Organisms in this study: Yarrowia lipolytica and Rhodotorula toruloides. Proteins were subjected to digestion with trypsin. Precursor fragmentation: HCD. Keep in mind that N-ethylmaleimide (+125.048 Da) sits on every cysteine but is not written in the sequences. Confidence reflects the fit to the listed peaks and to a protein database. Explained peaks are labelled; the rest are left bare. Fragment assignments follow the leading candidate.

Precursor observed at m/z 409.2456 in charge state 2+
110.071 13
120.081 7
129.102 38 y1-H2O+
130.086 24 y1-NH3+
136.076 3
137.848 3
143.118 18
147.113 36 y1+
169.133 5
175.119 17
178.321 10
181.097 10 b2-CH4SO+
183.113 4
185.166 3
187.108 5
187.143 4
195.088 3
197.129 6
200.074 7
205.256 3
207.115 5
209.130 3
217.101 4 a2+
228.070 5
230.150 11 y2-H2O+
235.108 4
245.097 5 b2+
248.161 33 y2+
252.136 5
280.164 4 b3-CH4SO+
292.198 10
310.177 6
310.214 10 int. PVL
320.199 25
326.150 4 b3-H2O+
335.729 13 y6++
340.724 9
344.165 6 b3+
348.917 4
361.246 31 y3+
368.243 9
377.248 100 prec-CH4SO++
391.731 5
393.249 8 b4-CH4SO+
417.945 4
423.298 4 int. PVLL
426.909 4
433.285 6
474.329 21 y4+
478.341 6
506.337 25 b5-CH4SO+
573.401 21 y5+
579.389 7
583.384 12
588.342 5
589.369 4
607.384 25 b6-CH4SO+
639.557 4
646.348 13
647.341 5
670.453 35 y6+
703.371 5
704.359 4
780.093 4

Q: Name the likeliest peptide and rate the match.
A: M[Oxidation]PVLLTK (confident, 99%)

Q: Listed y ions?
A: y1, y2, y3, y4, y5 and y6.

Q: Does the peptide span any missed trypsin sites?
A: No.